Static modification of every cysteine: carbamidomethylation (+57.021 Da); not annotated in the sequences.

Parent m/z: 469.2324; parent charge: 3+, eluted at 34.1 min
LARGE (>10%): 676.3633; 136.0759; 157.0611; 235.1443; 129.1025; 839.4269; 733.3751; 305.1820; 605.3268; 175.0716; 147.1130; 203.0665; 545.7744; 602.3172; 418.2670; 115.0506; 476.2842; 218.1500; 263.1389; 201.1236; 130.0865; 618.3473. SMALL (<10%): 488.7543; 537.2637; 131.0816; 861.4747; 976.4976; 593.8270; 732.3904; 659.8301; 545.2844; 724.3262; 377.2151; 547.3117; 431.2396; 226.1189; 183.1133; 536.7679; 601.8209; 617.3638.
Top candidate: SDLNDKDAQ(+0.98)LSAK
Confidence: 99%
PTMs: deamidation on Q9; Elemental formula: C57H96N16O25; Mass error: +1.5 ppm; Matched intensity: 44%; Backbone bonds with an ion: 12 of 12; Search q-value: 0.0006; From protein: Putative immunoreactive 43 kDa antigen PG32 (PBR_2501, D8DZE1); Position in protein: 233-245; Species: Segatella baroniae; Order not fixed by the main ion series: none
Annotated peaks: y1-H2O = 129.1025, y7 = 733.3751, y3 = 305.1820, a2 = 175.0716, y1 = 147.1130, b2 = 203.0665, y10 2+ = 545.7744, y11 2+ = 602.3172, y4 = 418.2670, y2 = 218.1500, y2-NH3 = 201.1236, y1-NH3 = 130.0865, y6 = 618.3473, y9 2+ = 488.7543, y10-NH3 2+ = 537.2637, y8 = 861.4747, y9 = 976.4976, y12 2+ = 659.8301, y5 = 547.3117, y8 2+ = 431.2396, y10-H2O 2+ = 536.7679

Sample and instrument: The sample material stems from Segatella baroniae B14. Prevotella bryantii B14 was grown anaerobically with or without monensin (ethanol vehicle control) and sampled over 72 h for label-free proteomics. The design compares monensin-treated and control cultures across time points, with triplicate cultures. Conditions of this sample: strain: B14; material: cells; medium: M2-B. Protease: trypsin. Peptides were fragmented with HCD and the spectra were recorded on Q Exactive HF.